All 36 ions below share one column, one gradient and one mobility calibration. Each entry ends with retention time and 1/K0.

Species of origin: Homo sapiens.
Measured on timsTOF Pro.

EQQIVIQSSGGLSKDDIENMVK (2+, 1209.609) RT 63.3 min; 1/K0 = 1.337
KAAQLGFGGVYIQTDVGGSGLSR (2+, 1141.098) RT 68.2 min; 1/K0 = 1.284
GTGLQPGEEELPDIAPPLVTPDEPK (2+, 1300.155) RT 82.8 min; 1/K0 = 1.319
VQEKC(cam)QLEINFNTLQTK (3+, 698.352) RT 54.9 min; 1/K0 = 0.902
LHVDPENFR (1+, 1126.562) RT 37.5 min; 1/K0 = 1.159
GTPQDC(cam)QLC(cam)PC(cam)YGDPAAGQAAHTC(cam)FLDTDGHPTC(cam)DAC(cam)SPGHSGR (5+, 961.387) RT 52.4 min; 1/K0 = 1.114
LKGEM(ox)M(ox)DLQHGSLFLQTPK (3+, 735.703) RT 47.4 min; 1/K0 = 0.994
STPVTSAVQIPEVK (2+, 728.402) RT 56.6 min; 1/K0 = 1.017
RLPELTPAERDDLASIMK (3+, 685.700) RT 63.9 min; 1/K0 = 0.932
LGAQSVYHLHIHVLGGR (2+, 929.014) RT 48.6 min; 1/K0 = 1.205
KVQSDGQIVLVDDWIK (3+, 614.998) RT 70.0 min; 1/K0 = 0.903
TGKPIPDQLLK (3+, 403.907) RT 39.7 min; 1/K0 = 0.770
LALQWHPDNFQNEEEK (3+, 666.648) RT 55.1 min; 1/K0 = 0.873
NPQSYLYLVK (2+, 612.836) RT 58.0 min; 1/K0 = 0.935
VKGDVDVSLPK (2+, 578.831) RT 35.5 min; 1/K0 = 0.915
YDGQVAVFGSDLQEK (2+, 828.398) RT 56.9 min; 1/K0 = 1.062
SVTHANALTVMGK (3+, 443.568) RT 32.9 min; 1/K0 = 0.800
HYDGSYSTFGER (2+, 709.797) RT 29.7 min; 1/K0 = 0.971
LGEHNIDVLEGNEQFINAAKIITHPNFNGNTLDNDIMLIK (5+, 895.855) RT 97.2 min; 1/K0 = 0.995
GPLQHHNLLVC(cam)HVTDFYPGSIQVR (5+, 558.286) RT 63.4 min; 1/K0 = 0.894
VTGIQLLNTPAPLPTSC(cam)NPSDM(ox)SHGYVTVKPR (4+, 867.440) RT 67.3 min; 1/K0 = 1.097
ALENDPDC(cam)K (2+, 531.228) RT 16.1 min; 1/K0 = 0.845
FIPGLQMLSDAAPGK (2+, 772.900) RT 79.9 min; 1/K0 = 1.032
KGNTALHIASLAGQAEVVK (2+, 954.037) RT 47.2 min; 1/K0 = 1.172
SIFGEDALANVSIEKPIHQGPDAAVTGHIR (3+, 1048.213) RT 66.7 min; 1/K0 = 1.183
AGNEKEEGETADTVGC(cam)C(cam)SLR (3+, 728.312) RT 30.2 min; 1/K0 = 0.879
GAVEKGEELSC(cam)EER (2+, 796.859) RT 25.4 min; 1/K0 = 1.038
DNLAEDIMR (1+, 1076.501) RT 57.3 min; 1/K0 = 1.114
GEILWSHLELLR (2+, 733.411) RT 76.0 min; 1/K0 = 1.026
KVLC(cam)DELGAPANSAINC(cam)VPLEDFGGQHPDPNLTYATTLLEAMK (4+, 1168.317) RT 99.2 min; 1/K0 = 1.130
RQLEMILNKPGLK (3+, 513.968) RT 41.1 min; 1/K0 = 0.824
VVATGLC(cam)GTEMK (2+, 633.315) RT 38.0 min; 1/K0 = 0.958
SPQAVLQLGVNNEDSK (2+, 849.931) RT 51.8 min; 1/K0 = 1.081
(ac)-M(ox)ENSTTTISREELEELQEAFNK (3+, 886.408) RT 85.6 min; 1/K0 = 1.097
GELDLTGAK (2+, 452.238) RT 34.6 min; 1/K0 = 0.814
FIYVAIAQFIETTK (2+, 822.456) RT 98.9 min; 1/K0 = 1.065